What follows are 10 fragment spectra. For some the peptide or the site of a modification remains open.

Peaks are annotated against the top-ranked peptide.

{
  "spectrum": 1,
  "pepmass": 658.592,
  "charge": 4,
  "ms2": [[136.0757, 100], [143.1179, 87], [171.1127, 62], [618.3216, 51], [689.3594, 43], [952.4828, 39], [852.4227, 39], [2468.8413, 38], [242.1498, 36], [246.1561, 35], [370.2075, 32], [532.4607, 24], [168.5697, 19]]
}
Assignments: 246.1561 (y2); 618.3216 (y6); 689.3594 (y7); 852.4227 (y8); 171.1127 (b2); 242.1498 (b3); 370.2075 (b5); 143.1179 (a2); 136.0757 (imm. Y)
Best match: AVAAGIVGVQVDGM(+15.99)DPLAVYAATAEAR, probability 90%
Molecular formula: C114H187N31O38S
Bond coverage: 7 of 26
Residues the ladder does not order: A1-V2, A4-G5, I6-V19, A22-E25, A26-R27

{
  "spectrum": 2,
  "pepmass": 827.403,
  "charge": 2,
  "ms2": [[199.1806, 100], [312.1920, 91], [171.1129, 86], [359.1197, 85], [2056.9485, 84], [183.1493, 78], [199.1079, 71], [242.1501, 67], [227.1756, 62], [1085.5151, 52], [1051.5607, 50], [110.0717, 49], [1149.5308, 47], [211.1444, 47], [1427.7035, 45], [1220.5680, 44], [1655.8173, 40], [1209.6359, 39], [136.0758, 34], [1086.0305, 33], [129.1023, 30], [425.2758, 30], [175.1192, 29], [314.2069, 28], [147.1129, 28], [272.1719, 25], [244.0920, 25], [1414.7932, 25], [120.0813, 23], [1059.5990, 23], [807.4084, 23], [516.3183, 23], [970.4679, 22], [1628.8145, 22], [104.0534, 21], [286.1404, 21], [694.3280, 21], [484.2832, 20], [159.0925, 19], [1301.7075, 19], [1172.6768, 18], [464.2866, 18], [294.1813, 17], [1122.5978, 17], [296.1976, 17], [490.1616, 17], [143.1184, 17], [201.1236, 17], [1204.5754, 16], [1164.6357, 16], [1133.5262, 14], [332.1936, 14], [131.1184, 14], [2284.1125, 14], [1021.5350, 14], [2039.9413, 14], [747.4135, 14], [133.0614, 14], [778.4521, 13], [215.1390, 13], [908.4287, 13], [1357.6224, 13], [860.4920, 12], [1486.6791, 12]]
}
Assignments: 147.1129 (y1); 332.1936 (y3); 516.3183 (y5); 778.4521 (y7); 1051.5607 (y9); 1164.6357 (y10); 244.0920 (b2); 359.1197 (b3); 490.1616 (b4); 129.1023 (y1-H2O); 860.4920 (y8-NH3); 104.0534 (imm. M); 136.0758 (imm. Y)
Best match: DQDMIC[+71.0371]VYVAIGQK, probability 90%

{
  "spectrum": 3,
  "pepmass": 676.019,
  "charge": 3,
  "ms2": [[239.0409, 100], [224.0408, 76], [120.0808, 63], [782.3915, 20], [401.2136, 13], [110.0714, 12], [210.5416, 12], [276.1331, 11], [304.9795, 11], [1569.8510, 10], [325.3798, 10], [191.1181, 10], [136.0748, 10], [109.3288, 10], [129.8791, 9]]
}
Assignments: 401.2136 (y3); 782.3915 (y6); 276.1331 (b3); 191.1181 (a2); 110.0714 (imm. H); 120.0808 (imm. F)
Best match: FAGLGEKLDALEPFHPER, probability 60%

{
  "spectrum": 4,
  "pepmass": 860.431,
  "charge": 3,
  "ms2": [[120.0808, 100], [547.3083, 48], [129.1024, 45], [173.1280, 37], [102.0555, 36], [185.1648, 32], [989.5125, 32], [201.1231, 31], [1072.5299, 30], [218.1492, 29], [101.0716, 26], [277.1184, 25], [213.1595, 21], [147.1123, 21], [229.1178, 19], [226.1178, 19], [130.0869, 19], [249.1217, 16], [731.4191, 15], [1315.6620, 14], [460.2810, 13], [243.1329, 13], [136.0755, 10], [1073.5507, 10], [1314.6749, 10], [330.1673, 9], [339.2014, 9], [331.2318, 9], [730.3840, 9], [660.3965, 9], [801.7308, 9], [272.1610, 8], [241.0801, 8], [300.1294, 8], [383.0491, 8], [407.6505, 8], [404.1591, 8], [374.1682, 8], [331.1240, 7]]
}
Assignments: 147.1123 (y1); 218.1492 (y2); 331.2318 (y3); 460.2810 (y4); 547.3083 (y5); 660.3965 (y6); 731.4191 (y7); 989.5125 (y9); 730.3840 (b6); 1072.5299 (b9); 1314.6749 (b11); 129.1024 (y1-H2O); 130.0869 (y1-NH3); 201.1231 (y2-NH3); 229.1178 (internal LD); 243.1329 (internal LE); 249.1217 (internal EF-CO); 272.1610 (internal ALS); 277.1184 (internal EF); 330.1673 (internal LSE); 102.0555 (imm. E); 120.0808 (imm. F)
Best match: KMLELDNVELEFEEEALSEIAK, probability 99%
Molecular formula: C113H183N25O41S
Bond coverage: 11 of 21
Residues the ladder does not order: K1-D6, N7-E9, L10-E11, F12-E13

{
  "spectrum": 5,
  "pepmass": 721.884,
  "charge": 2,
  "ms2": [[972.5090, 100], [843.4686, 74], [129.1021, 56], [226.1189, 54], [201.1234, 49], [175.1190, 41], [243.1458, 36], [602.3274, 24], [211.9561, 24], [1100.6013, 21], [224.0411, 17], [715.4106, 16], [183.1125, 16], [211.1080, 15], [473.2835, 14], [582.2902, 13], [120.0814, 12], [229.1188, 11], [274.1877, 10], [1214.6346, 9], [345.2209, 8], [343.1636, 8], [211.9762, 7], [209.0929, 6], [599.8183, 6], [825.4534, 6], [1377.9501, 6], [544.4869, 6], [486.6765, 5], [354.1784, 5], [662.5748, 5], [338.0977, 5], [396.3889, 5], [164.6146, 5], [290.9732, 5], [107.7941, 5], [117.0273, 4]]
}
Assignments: 175.1190 (y1); 274.1877 (y2); 345.2209 (y3); 473.2835 (y4); 602.3274 (y5); 715.4106 (y6); 843.4686 (y7); 972.5090 (y8); 1100.6013 (y9); 1214.6346 (y10); 229.1188 (b2); 343.1636 (b3); 825.4534 (y7-H2O); 211.1080 (b2-H2O); 582.2902 (b5-H2O); 201.1234 (a2); 243.1458 (internal NK)
Best match: EVNKEQIEQAVR, probability 99%
Molecular formula: C60H103N19O22
Bond coverage: 10 of 11
Residues the ladder does not order: E1-V2

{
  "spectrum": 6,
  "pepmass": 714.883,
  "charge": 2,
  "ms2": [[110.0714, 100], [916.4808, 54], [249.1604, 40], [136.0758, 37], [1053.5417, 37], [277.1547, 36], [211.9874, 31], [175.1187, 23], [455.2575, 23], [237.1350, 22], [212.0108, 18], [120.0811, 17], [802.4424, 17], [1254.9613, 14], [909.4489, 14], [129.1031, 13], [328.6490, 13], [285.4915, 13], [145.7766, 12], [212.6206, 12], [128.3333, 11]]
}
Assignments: 175.1187 (y1); 802.4424 (y7); 916.4808 (y8); 1053.5417 (y9); 277.1547 (b2); 909.4489 (b8-NH3); 249.1604 (a2); 237.1350 (internal VH); 110.0714 (imm. H); 136.0758 (imm. Y)
Best match: YLVHNGEINTLR, probability 90%
Molecular formula: C63H101N19O19
Bond coverage: 5 of 11
Residues the ladder does not order: Y1-L2, G6-L11

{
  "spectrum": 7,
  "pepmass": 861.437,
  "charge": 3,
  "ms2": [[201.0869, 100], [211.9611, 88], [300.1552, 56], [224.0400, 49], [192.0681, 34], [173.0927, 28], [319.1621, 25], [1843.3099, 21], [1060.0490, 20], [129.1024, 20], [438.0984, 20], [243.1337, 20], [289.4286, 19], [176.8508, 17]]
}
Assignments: 319.1621 (y3); 201.0869 (b2); 300.1552 (b3); 129.1024 (y1-H2O); 173.0927 (a2)
Best match: EAVISGVQPGSVYKFEVTAVSDDGK, probability 60%

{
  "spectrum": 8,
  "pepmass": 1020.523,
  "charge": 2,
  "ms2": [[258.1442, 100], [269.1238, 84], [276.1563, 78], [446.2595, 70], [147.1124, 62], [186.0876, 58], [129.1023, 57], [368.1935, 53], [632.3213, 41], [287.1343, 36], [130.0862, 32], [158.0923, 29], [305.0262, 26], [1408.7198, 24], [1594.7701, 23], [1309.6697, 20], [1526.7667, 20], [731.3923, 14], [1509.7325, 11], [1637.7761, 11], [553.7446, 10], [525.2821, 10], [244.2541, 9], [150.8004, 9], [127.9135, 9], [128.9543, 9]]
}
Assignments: 147.1124 (y1); 276.1563 (y2); 446.2595 (y4); 632.3213 (y6); 731.3923 (y7); 1526.7667 (y13); 186.0876 (b2); 287.1343 (b3); 1309.6697 (b11); 1408.7198 (b12); 1594.7701 (b14); 129.1023 (y1-H2O); 130.0862 (y1-NH3); 258.1442 (y2-H2O); 1509.7325 (y13-NH3); 269.1238 (b3-H2O); 368.1935 (b4-H2O); 158.0923 (a2)
Best match: NATVQTFVRYEVGEGIEK, probability 90%
Molecular formula: C90H142N24O30
Bond coverage: 8 of 17
Residues the ladder does not order: N1-A2, V4-Q5, T6-E11, G13-E14, G15-I16

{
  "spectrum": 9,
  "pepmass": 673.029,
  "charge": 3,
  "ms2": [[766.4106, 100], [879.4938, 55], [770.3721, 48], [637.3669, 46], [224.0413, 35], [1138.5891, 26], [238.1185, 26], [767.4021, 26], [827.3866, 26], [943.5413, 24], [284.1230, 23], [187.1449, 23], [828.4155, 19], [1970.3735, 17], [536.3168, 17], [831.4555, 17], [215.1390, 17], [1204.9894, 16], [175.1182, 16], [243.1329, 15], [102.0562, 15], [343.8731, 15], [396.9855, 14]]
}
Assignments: 175.1182 (y1); 536.3168 (y4); 637.3669 (y5); 766.4106 (y6); 879.4938 (y7); 770.3721 (b7); 827.3866 (b8); 1138.5891 (b11); 102.0562 (a1); 187.1449 (internal TL-CO); 215.1390 (internal TL); 243.1329 (internal IE); 284.1230 (internal EGP)
Best match: ERAINGEGPTLIETLTFR, probability 90%
Molecular formula: C88H145N25O29
Bond coverage: 7 of 17
Residues the ladder does not order: E1-E7, P9-L11, L15-F17

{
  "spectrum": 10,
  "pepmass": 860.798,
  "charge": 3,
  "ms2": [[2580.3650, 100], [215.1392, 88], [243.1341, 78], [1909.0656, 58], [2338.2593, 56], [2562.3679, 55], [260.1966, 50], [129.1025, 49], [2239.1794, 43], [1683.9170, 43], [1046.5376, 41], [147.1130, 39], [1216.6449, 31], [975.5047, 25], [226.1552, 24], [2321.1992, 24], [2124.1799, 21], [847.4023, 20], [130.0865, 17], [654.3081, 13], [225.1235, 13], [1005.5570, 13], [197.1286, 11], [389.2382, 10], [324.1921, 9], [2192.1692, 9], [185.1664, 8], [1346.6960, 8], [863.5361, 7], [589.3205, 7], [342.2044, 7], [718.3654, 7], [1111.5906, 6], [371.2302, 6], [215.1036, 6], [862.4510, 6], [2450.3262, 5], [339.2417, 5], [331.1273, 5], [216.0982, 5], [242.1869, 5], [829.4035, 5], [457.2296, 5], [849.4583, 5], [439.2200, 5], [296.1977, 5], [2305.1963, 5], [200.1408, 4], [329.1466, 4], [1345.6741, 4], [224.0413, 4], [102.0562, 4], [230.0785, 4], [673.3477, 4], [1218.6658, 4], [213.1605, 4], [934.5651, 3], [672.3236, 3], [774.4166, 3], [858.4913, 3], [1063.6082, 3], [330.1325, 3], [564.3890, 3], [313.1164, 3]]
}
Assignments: 147.1130 (y1); 260.1966 (y2); 389.2382 (y3); 589.3205 (y5); 718.3654 (y6); 847.4023 (y7); 975.5047 (y8); 1046.5376 (y9); 1216.6449 (y11); 1345.6741 (y12); 673.3477 (y12++); 1683.9170 (y15); 1909.0656 (y17); 1005.5570 (y18++); 2124.1799 (y19); 2239.1794 (y20); 2338.2593 (y21); 243.1341 (b2); 342.2044 (b3); 457.2296 (b4); 672.3236 (b6); 2192.1692 (b20); 2321.1992 (b21); 129.1025 (y1-H2O); 130.0865 (y1-NH3); 242.1869 (y2-H2O); 371.2302 (y3-H2O); 829.4035 (y7-H2O); 1111.5906 (y20-NH3++); 225.1235 (b2-H2O); 324.1921 (b3-H2O); 439.2200 (b4-H2O); 654.3081 (b6-H2O); 1218.6658 (b11-NH3); 858.4913 (b16-H2O++); 102.0562 (a1); 215.1392 (a2); 2580.3650 (parent); 185.1664 (internal LV-CO); 200.1408 (internal AK); 213.1605 (internal LV); 215.1036 (internal VD); 216.0982 (internal NT); 226.1552 (internal PK); 230.0785 (internal DN); 313.1164 (internal DNT-H2O); 329.1466 (internal VDN); 330.1325 (internal EEA); 331.1273 (internal DNT); 339.2417 (internal KPL); 564.3890 (internal PKPLK)
Best match: ELVDNTPKPLKEGIAKEEAEELK, probability 99%
Molecular formula: C113H190N28O40
Bond coverage: 16 of 22
Residues the ladder does not order: E1-L2, P7-K8, P9-K11, G13-I14, A19-E20

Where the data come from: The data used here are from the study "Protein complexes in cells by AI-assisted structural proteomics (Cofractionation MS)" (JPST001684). Sample source (organism): Bacillus subtilis subsp. subtilis str. 168. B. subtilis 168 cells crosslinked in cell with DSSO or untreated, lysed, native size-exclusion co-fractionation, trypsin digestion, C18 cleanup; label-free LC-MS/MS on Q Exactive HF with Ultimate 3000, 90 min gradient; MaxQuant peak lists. Digested with trypsin.